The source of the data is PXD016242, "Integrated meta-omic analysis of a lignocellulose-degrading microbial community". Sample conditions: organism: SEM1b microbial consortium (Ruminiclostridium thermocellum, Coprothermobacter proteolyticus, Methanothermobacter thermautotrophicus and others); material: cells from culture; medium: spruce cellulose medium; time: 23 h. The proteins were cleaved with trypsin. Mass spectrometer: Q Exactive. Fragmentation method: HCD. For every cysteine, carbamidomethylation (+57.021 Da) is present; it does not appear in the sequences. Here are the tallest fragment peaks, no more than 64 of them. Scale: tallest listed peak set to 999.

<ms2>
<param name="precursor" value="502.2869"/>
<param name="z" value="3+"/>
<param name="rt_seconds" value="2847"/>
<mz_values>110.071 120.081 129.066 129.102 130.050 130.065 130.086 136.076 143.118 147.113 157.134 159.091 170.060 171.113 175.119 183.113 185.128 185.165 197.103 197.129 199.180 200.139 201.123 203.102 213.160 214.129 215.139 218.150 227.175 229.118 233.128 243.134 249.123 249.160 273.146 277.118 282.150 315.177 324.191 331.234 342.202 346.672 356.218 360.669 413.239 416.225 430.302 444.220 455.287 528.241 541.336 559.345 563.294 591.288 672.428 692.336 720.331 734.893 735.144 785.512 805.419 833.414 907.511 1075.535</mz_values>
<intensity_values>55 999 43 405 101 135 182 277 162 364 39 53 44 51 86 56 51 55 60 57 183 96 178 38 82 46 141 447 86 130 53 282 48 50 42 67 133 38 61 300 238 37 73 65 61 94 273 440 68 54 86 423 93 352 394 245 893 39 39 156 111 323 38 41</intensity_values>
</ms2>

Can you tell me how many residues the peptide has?
A total of 13 residues.

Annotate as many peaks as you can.
147.113 is y1 | 218.150 is y2 | 331.234 is y3 | 430.302 is y4 | 559.345 is y5 | 672.428 is y6 | 785.512 is y7 | 214.129 is b2 | 315.177 is b3 | 444.220 is b4 | 591.288 is b5 | 720.331 is b6 | 360.669 is b6^2 | 833.414 is b7 | 1075.535 is b9 | 129.102 is y1-H2O | 130.086 is y1-NH3 | 200.139 is y2-H2O | 201.123 is y2-NH3 | 541.336 is y5-H2O | 197.103 is b2-NH3 | 416.225 is a4 | 563.294 is a5 | 692.336 is a6 | 805.419 is a7 | 157.134 is internal-LA-CO | 185.128 is internal-LA | 185.165 is internal-VL-CO | 199.180 is internal-LL-CO | 213.160 is internal-VL | 215.139 is internal-EL-CO | 227.175 is internal-LL | 229.118 is internal-EV | 243.134 is internal-EL | 249.123 is internal-EF-CO | 277.118 is internal-EF | 324.191 is internal-LEV-H2O | 342.202 is internal-LEV | 356.218 is internal-ELL | 413.239 is internal-EVLA | 455.287 is internal-LLEV | 120.081 is imm(F)

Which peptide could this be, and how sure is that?
GRTEFELLEVLAK
Confidence: 99%
Close rivals: -

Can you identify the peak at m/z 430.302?
m/z 430.302, ion y4, the last 4 residues (VLAK), charge 1+.

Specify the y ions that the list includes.
y1, y2, y3, y4, y5, y6 and y7.

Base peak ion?
The identity of the m/z 120.081 peak is imm(F): the immonium ion of phenylalanine.

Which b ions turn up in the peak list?
b2, b3, b4, b5, b6, b7 and b9.